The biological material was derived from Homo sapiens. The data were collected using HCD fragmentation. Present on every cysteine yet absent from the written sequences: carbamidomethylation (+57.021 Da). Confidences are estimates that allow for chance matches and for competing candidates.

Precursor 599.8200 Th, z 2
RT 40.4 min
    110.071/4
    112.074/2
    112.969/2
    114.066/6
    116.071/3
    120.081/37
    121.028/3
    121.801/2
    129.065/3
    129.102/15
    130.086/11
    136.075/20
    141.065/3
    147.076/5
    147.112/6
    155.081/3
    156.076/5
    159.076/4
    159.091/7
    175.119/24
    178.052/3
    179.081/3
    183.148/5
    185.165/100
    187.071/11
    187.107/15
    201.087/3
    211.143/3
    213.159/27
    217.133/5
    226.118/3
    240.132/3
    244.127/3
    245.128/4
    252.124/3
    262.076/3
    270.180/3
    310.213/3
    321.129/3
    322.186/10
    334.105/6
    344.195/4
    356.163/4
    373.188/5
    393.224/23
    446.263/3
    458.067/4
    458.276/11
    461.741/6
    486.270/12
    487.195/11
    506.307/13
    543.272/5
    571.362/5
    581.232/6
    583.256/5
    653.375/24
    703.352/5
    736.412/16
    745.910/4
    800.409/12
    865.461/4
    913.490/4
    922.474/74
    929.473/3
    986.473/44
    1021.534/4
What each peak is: 175.119 is y1, 322.186 is y2, 393.224 is y3, 506.307 is y4, 653.375 is y5, 800.409 is y6, 986.473 is y8, 543.272 is y9^2+, 213.159 is b2, 270.180 is b3, 736.412 is y6-CH4SO, 922.474 is y8-CH4SO, 185.165 is a2, 159.076 is GE-CO internal, 187.071 is GE internal, 334.105 is GEM(ox) internal, 120.081 is imm(F)
Best match: LVGEM(ox)FLAFR (0.99)
Modifications: oxidation on M5 | Theoretical neutral mass: 1197.6216 Da | Matched intensity: 63% | Protein: Serum paraoxonase/lactonase 3 (PON3, Q15166) | Residues: 16-25